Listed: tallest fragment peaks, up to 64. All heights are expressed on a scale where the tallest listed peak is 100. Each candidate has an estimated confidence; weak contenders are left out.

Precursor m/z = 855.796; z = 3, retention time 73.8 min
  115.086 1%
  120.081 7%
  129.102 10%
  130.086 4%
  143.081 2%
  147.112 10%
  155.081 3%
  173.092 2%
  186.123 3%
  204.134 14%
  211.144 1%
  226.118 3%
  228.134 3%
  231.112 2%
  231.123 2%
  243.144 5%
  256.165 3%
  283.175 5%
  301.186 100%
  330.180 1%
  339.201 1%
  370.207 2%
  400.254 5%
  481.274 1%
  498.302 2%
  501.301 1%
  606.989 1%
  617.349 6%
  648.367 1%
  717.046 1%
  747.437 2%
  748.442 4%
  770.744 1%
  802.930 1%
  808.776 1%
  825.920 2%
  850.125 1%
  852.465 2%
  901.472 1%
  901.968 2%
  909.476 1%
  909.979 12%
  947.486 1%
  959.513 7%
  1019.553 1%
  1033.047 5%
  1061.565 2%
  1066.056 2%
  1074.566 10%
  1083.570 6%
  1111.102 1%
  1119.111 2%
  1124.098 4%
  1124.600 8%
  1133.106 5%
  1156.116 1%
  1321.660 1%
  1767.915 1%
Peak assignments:
- y1, 147.112
- y2, 204.134
- y3, 301.186
- y4, 400.254
- y5, 501.301
- y6, 648.367
- y7, 747.437
- y9++, 481.274
- y16++, 909.476
- y20+++, 770.744
- b2, 143.081
- b3, 256.165
- b4, 370.207
- b5, 498.302
- b7, 748.442
- b14++, 802.930
- b15++, 852.465
- b16++, 909.979
- b17++, 959.513
- b18++, 1033.047
- b19++, 1083.570
- b20++, 1133.106
- y1-H2O, 129.102
- y1-NH3, 130.086
- y2-H2O, 186.123
- y3-H2O, 283.175
- b6-H2O, 617.349
- b16-NH3++, 901.472
- b19-H2O++, 1074.566
- b20-H2O++, 1124.098
- b20-NH3++, 1124.600
- a2, 115.086
- parent-NH3+++, 850.125
- int(PG), 155.081
- int(IN), 228.134
- int(NK), 243.144
- imm(F), 120.081
- b16-NH3++ iso1, 901.968
Peptide call: AAINKHIQTLRDWGVDVFTVPGK 0.90
Chemical formula: C117H185N33O32
Monoisotopic mass: 2564.3863 Da
Share of listed intensity explained: 89%
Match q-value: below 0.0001
Protein match: Bifunctional ligase/repressor BirA (birA, P06709)
Observed mass: 2564.366 Da
Order taken from the database: H6-I7, Q8-G14

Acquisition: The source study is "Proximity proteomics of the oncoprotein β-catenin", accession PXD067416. The sample originates from Homo sapiens. Experimental condition: strain: HEK293T; material: cells, streptavidin pull-down of biotinylated proteins; treatment: biotin; dose: 500 µM biotin; time: 3 h biotin labelling; medium: DMEM with 10% fetal bovine serum. The protein sample was treated with trypsin for digestion. Spectra from LTQ Orbitrap Velos, fragmentation method HCD.